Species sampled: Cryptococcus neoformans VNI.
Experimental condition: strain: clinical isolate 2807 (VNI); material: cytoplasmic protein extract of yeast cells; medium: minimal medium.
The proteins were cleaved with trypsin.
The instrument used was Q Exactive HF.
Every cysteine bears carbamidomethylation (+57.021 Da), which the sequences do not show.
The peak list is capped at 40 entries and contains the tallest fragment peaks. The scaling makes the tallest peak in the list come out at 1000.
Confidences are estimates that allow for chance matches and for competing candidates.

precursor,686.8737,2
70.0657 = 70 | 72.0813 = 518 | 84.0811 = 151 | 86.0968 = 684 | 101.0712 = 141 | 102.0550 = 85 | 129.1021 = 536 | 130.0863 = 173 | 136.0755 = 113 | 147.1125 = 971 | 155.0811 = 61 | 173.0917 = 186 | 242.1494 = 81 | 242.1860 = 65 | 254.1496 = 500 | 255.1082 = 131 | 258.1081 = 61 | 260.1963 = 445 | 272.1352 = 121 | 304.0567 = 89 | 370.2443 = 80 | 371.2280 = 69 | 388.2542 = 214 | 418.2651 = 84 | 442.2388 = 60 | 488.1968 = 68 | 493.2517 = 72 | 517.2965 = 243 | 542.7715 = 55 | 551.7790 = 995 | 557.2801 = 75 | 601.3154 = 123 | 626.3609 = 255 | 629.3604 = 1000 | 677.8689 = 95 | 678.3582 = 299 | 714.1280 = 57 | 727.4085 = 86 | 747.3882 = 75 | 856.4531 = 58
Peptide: DRVAAITEEQLK - 0.99
Elemental formula: C58H101N17O21 | Calculated mass: 1371.7358 Da | Error: -2.1 ppm | Bonds covered: 9 of 11 | Protein match: 5-methyltetrahydropteroyltriglutamate--homocysteine S-methyltransferase (CNAG_01890, J9VXF1) | Organism: Cryptococcus neoformans | Residues whose order the peaks leave open: V3-A4, A5-I6
Explained peaks: y1 (147.1125), y2 (260.1963), y3 (388.2542), y4 (517.2965), y6 (747.3882), y11 2+ (629.3604), b2 (272.1352), b4 (442.2388), b6 (626.3609), b7 (727.4085), b8 (856.4531), b9 2+ (493.2517), b10 2+ (557.2801), y1-H2O (129.1021), y1-NH3 (130.0863), y2-H2O (242.1860), y3-H2O (370.2443), y3-NH3 (371.2280), b2-NH3 (255.1082), precursor-H2O 2+ (677.8689), precursor-NH3 2+ (678.3582), int QL (242.1494), int EQ (258.1081), int TEEQ (488.1968), imm(V) (72.0813), imm(K-NH3) (84.0811), imm(L/I) (86.0968), imm(Q) (101.0712), imm(E) (102.0550)